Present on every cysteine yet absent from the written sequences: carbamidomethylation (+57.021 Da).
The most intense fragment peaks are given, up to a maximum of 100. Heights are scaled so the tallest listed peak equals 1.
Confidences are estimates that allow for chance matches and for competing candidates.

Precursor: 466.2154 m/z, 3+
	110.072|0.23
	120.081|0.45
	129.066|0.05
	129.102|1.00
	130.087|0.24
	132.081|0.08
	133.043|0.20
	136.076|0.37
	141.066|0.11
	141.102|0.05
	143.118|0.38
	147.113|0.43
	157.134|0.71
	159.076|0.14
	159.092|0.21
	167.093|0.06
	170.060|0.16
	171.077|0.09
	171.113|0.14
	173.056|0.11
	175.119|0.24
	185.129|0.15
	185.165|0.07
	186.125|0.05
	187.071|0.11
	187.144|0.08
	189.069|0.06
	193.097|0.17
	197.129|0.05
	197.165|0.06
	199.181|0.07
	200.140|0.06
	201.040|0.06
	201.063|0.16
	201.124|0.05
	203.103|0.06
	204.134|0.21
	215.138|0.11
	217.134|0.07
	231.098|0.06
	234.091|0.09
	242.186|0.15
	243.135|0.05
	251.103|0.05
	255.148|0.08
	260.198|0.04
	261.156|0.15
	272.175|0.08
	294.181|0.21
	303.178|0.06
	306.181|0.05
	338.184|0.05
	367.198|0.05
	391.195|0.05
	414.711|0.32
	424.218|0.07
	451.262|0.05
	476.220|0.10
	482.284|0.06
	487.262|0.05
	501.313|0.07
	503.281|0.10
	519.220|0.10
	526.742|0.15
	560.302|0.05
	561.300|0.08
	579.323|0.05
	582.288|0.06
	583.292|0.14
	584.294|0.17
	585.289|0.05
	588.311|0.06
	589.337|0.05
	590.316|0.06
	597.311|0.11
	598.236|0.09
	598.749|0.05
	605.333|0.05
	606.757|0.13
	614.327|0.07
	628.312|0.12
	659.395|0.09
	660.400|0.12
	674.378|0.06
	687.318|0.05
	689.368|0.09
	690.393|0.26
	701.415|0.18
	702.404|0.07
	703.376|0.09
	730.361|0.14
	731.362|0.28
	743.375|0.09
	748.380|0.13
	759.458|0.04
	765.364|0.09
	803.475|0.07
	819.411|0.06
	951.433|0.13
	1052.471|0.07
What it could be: not identified
Measured neutral mass: 1395.624 Da

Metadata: The sample was obtained from Tenebrio molitor. Proteins were cut into peptides with trypsin. Run on Q Exactive HF, fragmented with HCD.